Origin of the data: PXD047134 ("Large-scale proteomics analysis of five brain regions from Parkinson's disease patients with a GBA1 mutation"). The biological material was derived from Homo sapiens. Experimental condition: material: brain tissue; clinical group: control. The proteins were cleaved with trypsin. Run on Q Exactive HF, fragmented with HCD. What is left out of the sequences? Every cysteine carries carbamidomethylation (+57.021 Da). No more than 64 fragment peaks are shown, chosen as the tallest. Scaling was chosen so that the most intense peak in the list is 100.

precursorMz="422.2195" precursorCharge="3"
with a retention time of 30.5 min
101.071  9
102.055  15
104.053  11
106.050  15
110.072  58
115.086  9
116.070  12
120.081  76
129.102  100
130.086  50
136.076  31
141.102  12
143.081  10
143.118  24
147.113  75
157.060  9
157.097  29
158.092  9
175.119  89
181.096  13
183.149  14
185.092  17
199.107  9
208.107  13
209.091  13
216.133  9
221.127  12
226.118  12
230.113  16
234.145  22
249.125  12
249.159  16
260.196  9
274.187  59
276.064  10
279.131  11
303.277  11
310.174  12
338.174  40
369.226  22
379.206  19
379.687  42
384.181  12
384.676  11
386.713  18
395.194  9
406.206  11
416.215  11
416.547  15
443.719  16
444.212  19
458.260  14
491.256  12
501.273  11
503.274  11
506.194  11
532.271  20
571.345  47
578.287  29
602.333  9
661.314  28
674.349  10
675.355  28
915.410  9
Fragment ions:
147.113  y1 +K
234.145  y2 +S
395.194  y7^2+
226.118  b2 +QP
129.102  y1-H2O
130.086  y1-NH3
216.133  y2-H2O
208.107  b2-H2O
209.091  b2-NH3
458.260  b4-H2O
384.181  b7-H2O^2+
384.676  b7-NH3^2+
915.410  b8-NH3
101.071  a1
416.215  precursor-H2O^3+
416.547  precursor-NH3^3+
110.072  imm. H
120.081  imm. F
Putative peptide: QPIHHN(+0.98)GFVSK (55%)
Measured neutral mass: 1263.637 Da